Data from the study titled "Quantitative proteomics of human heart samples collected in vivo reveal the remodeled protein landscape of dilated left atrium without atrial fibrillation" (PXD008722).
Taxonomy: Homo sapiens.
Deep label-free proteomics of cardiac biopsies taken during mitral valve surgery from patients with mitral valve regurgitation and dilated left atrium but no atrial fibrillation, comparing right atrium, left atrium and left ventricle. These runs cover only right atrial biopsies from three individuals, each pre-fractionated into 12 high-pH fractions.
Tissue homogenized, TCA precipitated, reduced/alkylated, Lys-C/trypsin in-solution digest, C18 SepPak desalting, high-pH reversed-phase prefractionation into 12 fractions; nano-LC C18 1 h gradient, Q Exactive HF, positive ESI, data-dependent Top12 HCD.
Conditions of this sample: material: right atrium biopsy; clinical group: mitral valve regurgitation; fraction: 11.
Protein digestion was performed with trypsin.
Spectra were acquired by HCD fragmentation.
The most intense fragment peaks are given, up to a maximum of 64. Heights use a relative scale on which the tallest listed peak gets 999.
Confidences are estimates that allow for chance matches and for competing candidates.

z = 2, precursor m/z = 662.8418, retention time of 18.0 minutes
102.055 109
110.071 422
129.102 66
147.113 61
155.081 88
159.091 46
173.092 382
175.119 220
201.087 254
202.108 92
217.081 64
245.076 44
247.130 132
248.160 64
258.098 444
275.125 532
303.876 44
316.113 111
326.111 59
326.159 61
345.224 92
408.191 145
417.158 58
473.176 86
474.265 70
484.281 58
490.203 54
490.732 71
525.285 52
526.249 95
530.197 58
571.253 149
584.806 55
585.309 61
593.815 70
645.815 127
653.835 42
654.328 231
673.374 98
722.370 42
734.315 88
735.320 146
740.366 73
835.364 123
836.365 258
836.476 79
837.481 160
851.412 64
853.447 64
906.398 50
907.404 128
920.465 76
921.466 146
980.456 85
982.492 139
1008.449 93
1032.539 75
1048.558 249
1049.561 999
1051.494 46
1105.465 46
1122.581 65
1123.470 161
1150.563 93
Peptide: WRELHEEAVR
Confidence in the match: 0.99
Lower-ranked matches: none found
Share of listed intensity explained: 25% | Bonds covered: 8 of 9 | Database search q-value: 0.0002 | Protein match: Dystrophin (DMD, P11532) | Protein's organism: Homo sapiens | Stretches of unproven order: W1-R2
Peak labels:
- 175.12: y1
- 345.22: y3
- 474.27: y4
- 740.37: y6
- 853.45: y7
- 982.49: y8
- 585.31: b4
- 722.37: b5
- 851.41: b6
- 980.46: b7
- 490.73: b7++
- 1051.49: b8
- 526.25: b8++
- 1150.56: b9
- 326.16: b2-NH3
- 653.84: parent-H2O++
- 654.33: parent-NH3++
- 102.06: imm E
- 110.07: imm H
- 159.09: imm W